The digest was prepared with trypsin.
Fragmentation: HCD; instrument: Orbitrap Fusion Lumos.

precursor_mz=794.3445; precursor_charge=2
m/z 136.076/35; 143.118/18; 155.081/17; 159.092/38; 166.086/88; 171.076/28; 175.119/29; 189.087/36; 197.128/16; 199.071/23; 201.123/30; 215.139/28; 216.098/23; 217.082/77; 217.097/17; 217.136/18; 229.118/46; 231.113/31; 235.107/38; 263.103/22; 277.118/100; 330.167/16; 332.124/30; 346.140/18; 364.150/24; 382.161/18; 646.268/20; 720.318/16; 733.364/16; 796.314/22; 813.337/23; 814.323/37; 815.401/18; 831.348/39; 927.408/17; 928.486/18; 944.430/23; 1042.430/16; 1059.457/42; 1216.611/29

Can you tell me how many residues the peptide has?
The peptide is 14 residues long.

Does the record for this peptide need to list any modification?
No modification to report.

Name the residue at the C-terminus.
F, that is, phenylalanine.

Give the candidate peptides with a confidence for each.
LDTNSDGQLDFSEF, confident

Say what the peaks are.
ion	m/z
y1	166.086
y3	382.161
b2	229.118
b3	330.167
b6	646.268
b8	831.348
b9	944.430
b10	1059.457
y2-H2O	277.118
y3-H2O	364.150
b8-H2O	813.337
b8-NH3	814.323
b9-NH3	927.408
b10-NH3	1042.430
a2	201.123
int DT-CO	189.087
int DT-H2O	199.071
int TN	216.098
int DT	217.082
int FS-H2O	217.097
int FS	235.107
int DF	263.103

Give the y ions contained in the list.
y1 and y3.

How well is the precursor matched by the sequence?
With a calculated m/z of 794.3441, the error comes to +0.5 ppm.

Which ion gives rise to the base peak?
m/z 277.118 is due to y2-H2O, that is, the last 2 residues (EF), charge 1+ after loss of water.

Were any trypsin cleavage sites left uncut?
Missed cleavages: none.